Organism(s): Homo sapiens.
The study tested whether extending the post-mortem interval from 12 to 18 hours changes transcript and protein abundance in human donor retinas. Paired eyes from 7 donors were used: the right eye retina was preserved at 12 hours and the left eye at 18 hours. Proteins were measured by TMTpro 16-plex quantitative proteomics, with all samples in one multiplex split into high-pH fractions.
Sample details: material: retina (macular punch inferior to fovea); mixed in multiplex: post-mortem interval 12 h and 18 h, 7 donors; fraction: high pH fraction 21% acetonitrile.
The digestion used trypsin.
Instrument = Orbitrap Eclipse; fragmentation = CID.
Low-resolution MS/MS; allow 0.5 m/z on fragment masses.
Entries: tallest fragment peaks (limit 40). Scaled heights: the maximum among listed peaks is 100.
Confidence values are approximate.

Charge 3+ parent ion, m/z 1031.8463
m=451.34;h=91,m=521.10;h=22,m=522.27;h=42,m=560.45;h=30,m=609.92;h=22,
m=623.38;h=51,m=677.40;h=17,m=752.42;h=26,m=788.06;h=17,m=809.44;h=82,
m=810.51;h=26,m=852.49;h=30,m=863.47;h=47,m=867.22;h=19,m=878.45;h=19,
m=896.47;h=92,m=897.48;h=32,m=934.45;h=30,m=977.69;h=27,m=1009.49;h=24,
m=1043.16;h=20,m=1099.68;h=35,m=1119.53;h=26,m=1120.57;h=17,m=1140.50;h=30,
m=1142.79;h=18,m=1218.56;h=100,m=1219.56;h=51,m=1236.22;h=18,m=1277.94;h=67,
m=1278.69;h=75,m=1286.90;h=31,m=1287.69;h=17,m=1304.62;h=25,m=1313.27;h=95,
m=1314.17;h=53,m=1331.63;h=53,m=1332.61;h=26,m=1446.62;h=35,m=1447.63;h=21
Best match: [+304.2071]-AEGSDVANAVLDGADC[+47.9847]IMLSGETAK[+304.2071] [85%]
Molecular formula: C115[13C]14H215N29[15N]4O49S2
Precursor mass error: +1.0 ppm
Backbone bonds with an ion: 15 of 24
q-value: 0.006
From protein: Pyruvate kinase PKM (PKM, P14618)
Protein positions: 343-367
Protein's organism: Homo sapiens
Residues the ladder does not order: A1-V6, N8-A9, G13-A14, D15-I17
Interpreted peaks: 451.34 -> y1, 522.27 -> y2, 560.45 -> b9²⁺, 609.92 -> b10²⁺, 623.38 -> y3, 752.42 -> y4, 788.06 -> b14²⁺, 809.44 -> y5, 810.51 -> y5 iso1, 863.47 -> b6, 878.45 -> y6-H2O, 896.47 -> y6, 897.48 -> y6 iso1, 934.45 -> b7, 977.69 -> b17²⁺, 1009.49 -> y7, 1043.16 -> b18²⁺, 1099.68 -> b19²⁺, 1119.53 -> b9, 1120.57 -> b9 iso1, 1140.50 -> y8, 1218.56 -> b10, 1219.56 -> b10 iso1, 1236.22 -> b22²⁺, 1286.90 -> b23²⁺, 1313.27 -> b24-H2O²⁺, 1331.63 -> b11, 1332.61 -> b11 iso1, 1446.62 -> b12, 1447.63 -> b12 iso1